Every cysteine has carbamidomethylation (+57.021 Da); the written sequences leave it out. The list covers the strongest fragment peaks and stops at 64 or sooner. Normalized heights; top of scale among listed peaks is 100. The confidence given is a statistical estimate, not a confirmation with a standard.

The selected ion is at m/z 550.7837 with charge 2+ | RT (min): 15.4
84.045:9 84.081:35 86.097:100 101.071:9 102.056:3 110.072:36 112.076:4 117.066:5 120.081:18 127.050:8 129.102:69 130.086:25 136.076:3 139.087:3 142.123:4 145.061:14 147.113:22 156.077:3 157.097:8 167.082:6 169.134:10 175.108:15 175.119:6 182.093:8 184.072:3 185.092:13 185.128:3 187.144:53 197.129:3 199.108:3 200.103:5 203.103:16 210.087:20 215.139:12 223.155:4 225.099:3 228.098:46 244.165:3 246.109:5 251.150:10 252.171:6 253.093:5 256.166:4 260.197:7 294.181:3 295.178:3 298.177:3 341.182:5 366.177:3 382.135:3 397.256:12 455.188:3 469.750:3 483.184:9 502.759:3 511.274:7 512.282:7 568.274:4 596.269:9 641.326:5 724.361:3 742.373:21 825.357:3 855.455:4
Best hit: [Carbamyl]-TTITEDHLK (prob. 90%)
Modified residues: carbamylation on the N-terminus; Chemical formula: C46H77N13O18; Backbone bonds with an ion: 8 of 8; Measured neutral mass: 1099.553 Da; Order not fixed by the main ion series: none
Fragment assignments: immonium L/I (86.097), y1-H2O (129.102), int TI-CO (187.144), b2-H2O (228.098), immonium H (110.072), immonium K-NH3 (84.081), y1-NH3 (130.086), y1 (147.113), y6 (742.373), b1 (145.061), y3 (397.256), int TI (215.139), int HL (251.150), immonium E-H2O (84.045), int TEDH (483.184), y4 (512.282), y2 (260.197), a1 (117.066), int DH (253.093), b2 (246.109), y5 (641.326), b3-H2O (341.182), y7 (855.455), int HL-CO (223.155), int DHL (366.177), y8-H2O++ (469.750), int EDH (382.135), immonium E (102.056), int DH-CO (225.099), y6-H2O (724.361), int TI-H2O (197.129)

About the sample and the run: Cultures in LB with 2% salt (LBs20) at 25°C harvested at several OD600 values or grown in M9va with salmon serum; pellet and secretome separated, bead homogenization, TCA precipitation, trypsin digestion, nanoLC-MS/MS on Ultimate 3000 with Q Exactive. Conditions of this sample: organism: Vibrio anguillarum. The sample was digested using trypsin. Instrument used: Q Exactive. Fragmentation used: HCD.